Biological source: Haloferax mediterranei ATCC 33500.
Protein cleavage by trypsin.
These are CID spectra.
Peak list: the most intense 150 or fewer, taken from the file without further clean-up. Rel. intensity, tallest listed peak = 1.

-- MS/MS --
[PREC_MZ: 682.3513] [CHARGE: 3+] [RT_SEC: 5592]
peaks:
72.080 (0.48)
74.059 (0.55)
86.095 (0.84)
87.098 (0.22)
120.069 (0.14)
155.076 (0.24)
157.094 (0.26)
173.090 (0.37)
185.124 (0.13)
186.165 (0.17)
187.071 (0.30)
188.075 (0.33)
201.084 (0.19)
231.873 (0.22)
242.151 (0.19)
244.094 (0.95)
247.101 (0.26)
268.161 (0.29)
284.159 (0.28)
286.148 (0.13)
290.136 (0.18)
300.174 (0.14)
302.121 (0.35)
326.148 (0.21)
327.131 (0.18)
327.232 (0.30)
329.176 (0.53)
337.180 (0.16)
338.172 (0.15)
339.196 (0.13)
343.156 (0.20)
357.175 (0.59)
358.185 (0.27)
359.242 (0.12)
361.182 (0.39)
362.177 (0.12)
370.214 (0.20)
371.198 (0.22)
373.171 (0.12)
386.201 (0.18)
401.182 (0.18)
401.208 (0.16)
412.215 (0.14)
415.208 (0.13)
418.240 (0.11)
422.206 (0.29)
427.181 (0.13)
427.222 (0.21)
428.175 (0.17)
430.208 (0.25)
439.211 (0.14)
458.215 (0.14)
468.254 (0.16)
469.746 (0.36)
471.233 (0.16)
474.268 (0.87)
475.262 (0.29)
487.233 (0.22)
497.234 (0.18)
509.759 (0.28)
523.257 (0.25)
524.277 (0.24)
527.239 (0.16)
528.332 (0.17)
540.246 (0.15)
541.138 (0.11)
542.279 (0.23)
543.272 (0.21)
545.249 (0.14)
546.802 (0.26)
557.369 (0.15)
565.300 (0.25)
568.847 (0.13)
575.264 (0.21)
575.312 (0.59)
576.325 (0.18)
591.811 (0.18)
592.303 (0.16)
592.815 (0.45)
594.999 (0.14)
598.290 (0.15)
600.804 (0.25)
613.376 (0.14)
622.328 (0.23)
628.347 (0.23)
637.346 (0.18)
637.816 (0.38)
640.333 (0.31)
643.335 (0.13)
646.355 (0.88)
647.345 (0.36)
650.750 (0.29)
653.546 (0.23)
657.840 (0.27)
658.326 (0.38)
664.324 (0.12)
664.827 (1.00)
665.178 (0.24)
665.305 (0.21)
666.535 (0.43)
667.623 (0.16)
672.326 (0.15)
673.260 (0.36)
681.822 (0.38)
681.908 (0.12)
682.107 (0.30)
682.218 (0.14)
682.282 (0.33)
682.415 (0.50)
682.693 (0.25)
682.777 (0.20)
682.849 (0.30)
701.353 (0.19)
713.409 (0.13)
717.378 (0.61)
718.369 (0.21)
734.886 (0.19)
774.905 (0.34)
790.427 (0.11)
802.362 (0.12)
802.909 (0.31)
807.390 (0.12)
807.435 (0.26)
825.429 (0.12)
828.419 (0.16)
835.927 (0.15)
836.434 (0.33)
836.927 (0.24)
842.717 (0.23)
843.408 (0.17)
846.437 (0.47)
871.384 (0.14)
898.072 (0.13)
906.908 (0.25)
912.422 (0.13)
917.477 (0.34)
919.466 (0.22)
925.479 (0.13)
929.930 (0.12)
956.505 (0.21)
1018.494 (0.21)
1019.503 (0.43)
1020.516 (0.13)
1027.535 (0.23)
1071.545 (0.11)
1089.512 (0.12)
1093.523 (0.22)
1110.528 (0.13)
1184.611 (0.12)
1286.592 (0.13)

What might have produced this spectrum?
{"DAGITTVGQLATAEAATLADR": "99%"}

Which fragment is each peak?
mz,ion
72.080,immonium V
74.059,immonium T
86.095,immonium L/I
187.071,b_2+
242.151,internal-AGI
244.094,b_3+
357.175,b_4+
361.182,y_3+
373.171,internal-ATAE
386.201,internal-TVGQ
415.208,y_8-NH3++
474.268,y_4+
509.759,y_10++
575.312,y_5+
592.815,y_12-H2O++
628.347,y_6-H2O+
640.333,b_7-H2O+
646.355,y_6+
717.378,y_7+
734.886,y_15-H2O++
828.419,y_8-H2O+
835.927,y_17-H2O++
836.434,y_17-NH3++
843.408,b_9+
846.437,y_8+
917.477,y_9+
956.505,b_10+
1027.535,b_11+
1071.545,y_11-H2O+
1184.611,y_12-H2O+

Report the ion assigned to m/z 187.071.
For m/z 187.071, the assignment is b_2+: the first 2 residues (DA), charge 1+.